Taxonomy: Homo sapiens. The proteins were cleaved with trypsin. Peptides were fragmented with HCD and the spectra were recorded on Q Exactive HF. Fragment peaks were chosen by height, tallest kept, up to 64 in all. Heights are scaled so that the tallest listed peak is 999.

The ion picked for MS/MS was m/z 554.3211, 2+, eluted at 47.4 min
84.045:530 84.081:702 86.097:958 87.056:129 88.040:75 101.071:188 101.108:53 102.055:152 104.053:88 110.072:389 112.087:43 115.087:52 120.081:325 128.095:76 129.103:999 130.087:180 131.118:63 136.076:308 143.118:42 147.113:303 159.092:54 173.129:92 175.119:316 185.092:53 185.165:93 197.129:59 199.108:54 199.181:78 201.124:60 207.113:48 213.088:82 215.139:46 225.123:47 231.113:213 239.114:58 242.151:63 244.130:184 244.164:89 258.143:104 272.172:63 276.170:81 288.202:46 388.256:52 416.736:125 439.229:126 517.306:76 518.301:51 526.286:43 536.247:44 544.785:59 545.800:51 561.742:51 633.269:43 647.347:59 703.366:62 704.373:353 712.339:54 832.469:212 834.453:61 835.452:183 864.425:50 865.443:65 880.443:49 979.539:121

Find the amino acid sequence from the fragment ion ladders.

With m/z 554.3211 and charge 2+, the precursor has a neutral mass of 1106.628 Da.

y series, reading in from the C-terminus, initial value water plus a proton (19.018):
y1 175.119: +156.101 = R
y ion 647.347: +472.228 = a stretch that the mass alone does not identify
y ion 704.373: +57.026 = G
y ion 832.469: +128.096 = K
y ion 979.539: +147.070 = F
Last y ion to MH+: 128.10 = K

The b ions, taken from the N-terminus, build up from a proton (1.007):
b2 276.170: +275.163 = tentatively F + K, order unknown
b ion 834.453: +558.283 = a stretch that the mass alone does not identify
Delta mass, final b ion to full peptide (MH+ minus water): 255.17 = tentatively R + V, order unknown

Joining the ladders at b 834.453 and y 647.347: 373.16 = a stretch that the mass alone does not identify
Joining the ladders at b 834.453 and y 175.119: 99.07 = V

Result: KFKG<gap 373.16>VR, incomplete where a mass is shown.

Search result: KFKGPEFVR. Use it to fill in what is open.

373.16 = PEF (calculated 373.164)
Whole peptide: calculated 1106.624 Da, measured 1106.628.

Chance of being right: 99%
Peak assignments:
84.081: K-17 immonium
84.045: E-18 immonium
704.373: y6
120.081: F immonium
175.119: y1
832.469: y7
102.055: E immonium
416.736: y7^2
979.539: y8
276.170: b2
834.453: b7
647.347: y5
101.108: a1
545.800: precursor-17^2
112.087: R-17 immonium